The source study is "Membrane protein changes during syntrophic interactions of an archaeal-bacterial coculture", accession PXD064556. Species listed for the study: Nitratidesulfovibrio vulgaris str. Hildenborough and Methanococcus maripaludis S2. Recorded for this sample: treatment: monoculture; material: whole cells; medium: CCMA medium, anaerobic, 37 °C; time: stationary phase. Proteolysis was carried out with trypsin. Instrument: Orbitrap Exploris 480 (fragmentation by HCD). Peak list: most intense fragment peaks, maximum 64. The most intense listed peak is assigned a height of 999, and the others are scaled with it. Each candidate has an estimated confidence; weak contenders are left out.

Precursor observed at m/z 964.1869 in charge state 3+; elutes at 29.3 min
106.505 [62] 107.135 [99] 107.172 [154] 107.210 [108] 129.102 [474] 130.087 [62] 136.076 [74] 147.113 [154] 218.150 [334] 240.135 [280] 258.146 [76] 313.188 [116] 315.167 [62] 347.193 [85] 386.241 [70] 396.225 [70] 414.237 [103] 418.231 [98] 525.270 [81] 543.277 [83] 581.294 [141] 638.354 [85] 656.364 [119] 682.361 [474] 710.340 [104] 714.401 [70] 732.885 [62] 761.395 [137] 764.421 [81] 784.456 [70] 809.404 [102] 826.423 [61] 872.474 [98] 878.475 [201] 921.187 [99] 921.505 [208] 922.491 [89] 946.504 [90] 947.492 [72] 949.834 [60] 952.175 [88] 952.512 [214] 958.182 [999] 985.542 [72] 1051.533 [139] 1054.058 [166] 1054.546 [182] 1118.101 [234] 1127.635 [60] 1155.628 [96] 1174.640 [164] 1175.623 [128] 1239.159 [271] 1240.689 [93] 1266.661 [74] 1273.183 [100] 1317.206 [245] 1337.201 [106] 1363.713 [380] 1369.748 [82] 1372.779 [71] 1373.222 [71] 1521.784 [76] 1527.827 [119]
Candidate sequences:
#1 EKGVEIKTEILEGTPSKEIVEYAEAK, 99%
Mods: none
Molecular formula: C128H212N30O45
Theoretical neutral mass: 2889.5223 Da
Share of listed intensity explained: 74%
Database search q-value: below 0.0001
Protein match: Universal stress protein (Usp) (MMP0585, Q6LZN9)
Order not fixed by the main ion series: E1-K2, T8-I10, L11-E12, S16-K17
Fragment ions:
y1 147.113
y2 218.150
y3 347.193
y4 418.231
y5 581.294
y6 710.340
y7 809.404
y8 922.491
y9 1051.533
y11 1266.661
y12 1363.713
y12^2 682.361
y13^2 732.885
y14 1521.784
y14^2 761.395
y20^2 1118.101
y21^2 1174.640
y22^2 1239.159
y24^2 1317.206
y24^3 878.475
b2 258.146
b3 315.167
b4 414.237
b5 543.277
b6 656.364
b7 784.456
b10 1127.635
b14 1527.827
b14^2 764.421
b21^2 1155.628
b24^2 1337.201
y1-H2O 129.102
y1-NH3 130.087
b2-H2O 240.135
b4-H2O 396.225
b5-H2O 525.270
b6-H2O 638.354
a4 386.241
precursor-H2O^3 958.182
internal PSK 313.188
imm Y 136.076